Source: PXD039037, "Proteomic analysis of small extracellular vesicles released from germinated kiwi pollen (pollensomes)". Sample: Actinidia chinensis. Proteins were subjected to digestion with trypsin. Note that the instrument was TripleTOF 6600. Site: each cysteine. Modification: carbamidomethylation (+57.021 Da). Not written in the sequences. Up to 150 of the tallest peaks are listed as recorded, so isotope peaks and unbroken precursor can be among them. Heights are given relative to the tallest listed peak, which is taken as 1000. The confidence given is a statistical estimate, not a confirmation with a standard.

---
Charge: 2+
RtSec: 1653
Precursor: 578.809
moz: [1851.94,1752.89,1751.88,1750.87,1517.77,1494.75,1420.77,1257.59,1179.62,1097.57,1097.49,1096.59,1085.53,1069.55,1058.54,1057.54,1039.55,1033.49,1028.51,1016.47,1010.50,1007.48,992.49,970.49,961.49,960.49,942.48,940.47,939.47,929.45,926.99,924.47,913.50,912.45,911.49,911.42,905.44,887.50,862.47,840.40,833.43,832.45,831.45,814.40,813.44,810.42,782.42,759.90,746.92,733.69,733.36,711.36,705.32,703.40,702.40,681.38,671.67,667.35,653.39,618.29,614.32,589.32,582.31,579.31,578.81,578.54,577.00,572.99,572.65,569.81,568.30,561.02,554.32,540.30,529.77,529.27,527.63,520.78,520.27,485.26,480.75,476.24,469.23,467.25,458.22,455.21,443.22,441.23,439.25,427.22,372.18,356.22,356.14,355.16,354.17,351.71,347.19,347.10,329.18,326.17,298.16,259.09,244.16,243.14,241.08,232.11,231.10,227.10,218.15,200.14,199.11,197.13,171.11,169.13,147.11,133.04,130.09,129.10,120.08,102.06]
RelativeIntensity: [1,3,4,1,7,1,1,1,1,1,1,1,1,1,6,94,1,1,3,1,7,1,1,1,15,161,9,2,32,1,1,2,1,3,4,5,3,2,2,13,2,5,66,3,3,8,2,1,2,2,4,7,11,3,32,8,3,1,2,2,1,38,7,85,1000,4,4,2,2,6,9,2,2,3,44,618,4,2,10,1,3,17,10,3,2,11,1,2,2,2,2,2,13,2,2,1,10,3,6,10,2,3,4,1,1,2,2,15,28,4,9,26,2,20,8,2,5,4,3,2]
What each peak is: 147.11 y1 +K, 218.15 y2 +A, 347.19 y3 +E, 476.24 y4 +E, 589.32 y5 +L, 702.40 y6 +L, 351.71 y6²⁺, 831.45 y7 +E, 960.49 y8 +E, 1057.54 y9 +P, 529.27 y9²⁺, 197.13 b2 +VP, 326.17 b3 +E, 455.21 b4 +E, 568.30 b5 +L, 681.38 b6 +L, 810.42 b7 +E, 939.47 b8 +E, 1010.50 b9 +A, 129.10 y1-H2O, 130.09 y1-NH3, 200.14 y2-H2O, 329.18 y3-H2O, 458.22 y4-H2O, 813.44 y7-H2O, 942.48 y8-H2O, 520.27 y9-H2O²⁺, 992.49 b9-H2O, 169.13 a2, 427.22 a4, 540.30 a5, 653.39 a6, 782.42 a7, 569.81 prec-H2O²⁺, 578.81 prec²⁺, 199.11 internal PE-CO, 227.10 internal PE, 241.08 internal EE-H2O, 243.14 internal EL, 259.09 internal EE, 356.14 internal PEE, 356.22 internal ELL, 372.18 internal EEL, 469.23 internal PEEL, 582.31 internal PEELL, 711.36 internal PEELLE, 529.77 y9²⁺ 13C, 579.31 prec²⁺ 13C, 703.40 y6 13C, 832.45 y7 13C, 940.47 b8 13C, 961.49 y8 13C, 1058.54 y9 13C
Likeliest peptide: VPEELLEEAK (0.99)
Modifications: none
Monoisotopic mass: 1155.6023 Da
Bond coverage: 9 of 9
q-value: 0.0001
From protein: Proteasome subunit alpha type (CEY00_Acc32362, A0A2R6P7Z3)
Protein's organism: Actinidia chinensis
Precursor neutral mass: 1155.603 Da
Residues the ladder does not order: none